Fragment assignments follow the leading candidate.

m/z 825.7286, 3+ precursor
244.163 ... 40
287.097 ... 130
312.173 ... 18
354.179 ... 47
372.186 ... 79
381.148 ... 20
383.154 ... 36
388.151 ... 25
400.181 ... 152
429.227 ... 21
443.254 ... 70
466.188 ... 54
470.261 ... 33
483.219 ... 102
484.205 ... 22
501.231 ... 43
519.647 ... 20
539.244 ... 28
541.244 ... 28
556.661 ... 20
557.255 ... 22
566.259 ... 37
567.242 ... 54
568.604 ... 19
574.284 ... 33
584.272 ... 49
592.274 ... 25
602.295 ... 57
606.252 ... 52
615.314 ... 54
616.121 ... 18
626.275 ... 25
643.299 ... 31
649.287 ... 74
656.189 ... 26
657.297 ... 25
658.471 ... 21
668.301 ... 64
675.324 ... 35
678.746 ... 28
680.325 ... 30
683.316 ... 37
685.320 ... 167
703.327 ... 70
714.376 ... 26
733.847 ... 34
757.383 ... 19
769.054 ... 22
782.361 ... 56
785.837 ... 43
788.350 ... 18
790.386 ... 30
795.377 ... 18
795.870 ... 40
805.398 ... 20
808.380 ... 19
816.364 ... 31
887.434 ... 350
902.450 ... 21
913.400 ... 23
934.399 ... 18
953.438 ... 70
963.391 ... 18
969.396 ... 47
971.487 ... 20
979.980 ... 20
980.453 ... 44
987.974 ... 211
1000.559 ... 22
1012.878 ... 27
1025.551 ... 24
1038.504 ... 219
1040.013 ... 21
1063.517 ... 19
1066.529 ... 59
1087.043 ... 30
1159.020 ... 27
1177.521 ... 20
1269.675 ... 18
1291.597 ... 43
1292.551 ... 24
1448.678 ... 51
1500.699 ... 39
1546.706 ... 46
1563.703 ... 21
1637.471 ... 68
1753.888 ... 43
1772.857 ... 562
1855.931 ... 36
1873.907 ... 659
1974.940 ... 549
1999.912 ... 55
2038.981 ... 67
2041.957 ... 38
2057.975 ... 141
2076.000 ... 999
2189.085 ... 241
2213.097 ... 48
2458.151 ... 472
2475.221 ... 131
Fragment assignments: 244.16 (y2 +PK), 443.25 (y4 +AQ), 615.31 (y6 +GD), 714.38 (y7 +V), 1448.68 (y13), 1772.86 (y16 +PLN), 1873.91 (y17 +T), 1974.94 (y18 +T), 987.97 (y18++), 2076.00 (y19 +T), 1038.50 (y19++), 2189.09 (y20 +L), 287.10 (b3 +N[Deamidated]GN), 400.18 (b4 +L), 501.23 (b5 +T), 703.33 (b7 +TT), 2057.98 (y19-H2O), 383.15 (b4-NH3), 483.22 (b5-H2O), 484.21 (b5-NH3), 584.27 (b6-H2O), 685.32 (b7-H2O), 782.36 (b8-H2O), 1066.53 (b11-H2O), 372.19 (a4)
Peptide call: N[Deamidated]GNLTTTPLNGVDYHYVGDAQPK
Conf.: 60%
Other contenders: NGN[Deamidated]LTTTPLNGVDYHYVGDAQPK (25%)
Species: Flavobacterium johnsoniae

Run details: The sample is from Flavobacterium johnsoniae. Peptides were produced with trypsin as the protease. Spectra were acquired on timsTOF Pro.